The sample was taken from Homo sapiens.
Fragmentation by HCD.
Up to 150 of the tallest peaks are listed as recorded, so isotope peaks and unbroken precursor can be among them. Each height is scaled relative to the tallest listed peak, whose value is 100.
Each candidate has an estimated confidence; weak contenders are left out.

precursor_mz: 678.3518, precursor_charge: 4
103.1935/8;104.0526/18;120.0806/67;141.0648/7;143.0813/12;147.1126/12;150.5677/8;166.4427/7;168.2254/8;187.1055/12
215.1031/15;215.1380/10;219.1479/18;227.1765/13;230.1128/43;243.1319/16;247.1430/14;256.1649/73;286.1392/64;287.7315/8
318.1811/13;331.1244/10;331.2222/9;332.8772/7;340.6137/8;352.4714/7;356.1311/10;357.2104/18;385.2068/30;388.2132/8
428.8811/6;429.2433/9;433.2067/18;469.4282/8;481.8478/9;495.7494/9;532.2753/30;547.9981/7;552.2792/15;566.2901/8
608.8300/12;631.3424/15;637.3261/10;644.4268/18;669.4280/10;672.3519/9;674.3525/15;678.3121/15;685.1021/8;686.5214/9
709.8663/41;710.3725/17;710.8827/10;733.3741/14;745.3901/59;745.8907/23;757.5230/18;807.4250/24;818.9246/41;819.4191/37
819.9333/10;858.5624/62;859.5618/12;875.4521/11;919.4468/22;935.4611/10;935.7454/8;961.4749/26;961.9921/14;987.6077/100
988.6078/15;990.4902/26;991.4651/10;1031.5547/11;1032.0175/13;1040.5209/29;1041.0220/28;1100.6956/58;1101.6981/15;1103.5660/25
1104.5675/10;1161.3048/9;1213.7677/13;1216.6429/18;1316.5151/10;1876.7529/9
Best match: VDAVFVGTGDLFAAMLLAWTHKHPN (0.99)
Modifications: none | Monoisotopic mass: 2709.3737 Da | Matched intensity: 55%
Labelled peaks:
y2	230.1128
y6	733.3741
y7	919.4468
y8	990.4902
y8++	495.7494
y9	1103.5660
y9++	552.2792
y10	1216.6429
y10++	608.8300
y11++	674.3525
y12++	709.8663
y13++	745.3901
y14++	818.9246
y15++	875.4521
y19++	1040.5209
b2	215.1031
b3	286.1392
b4	385.2068
b5	532.2753
b6	631.3424
b10	961.4749
y19-NH3++	1032.0175
a2	187.1055
a4	357.2104
int(AA)	143.0813
int(VF-CO)	219.1479
int(LL)	227.1765
int(VF)	247.1430
int(AVF)	318.1811
int(GTGD)	331.1244
int(DAVF)	433.2067
immonium M	104.0526
immonium F	120.0806
y12++ isotope	710.3725
y13++ isotope	745.8907
y14++ isotope	819.4191
y19++ isotope	1041.0220
y9 isotope	1104.5675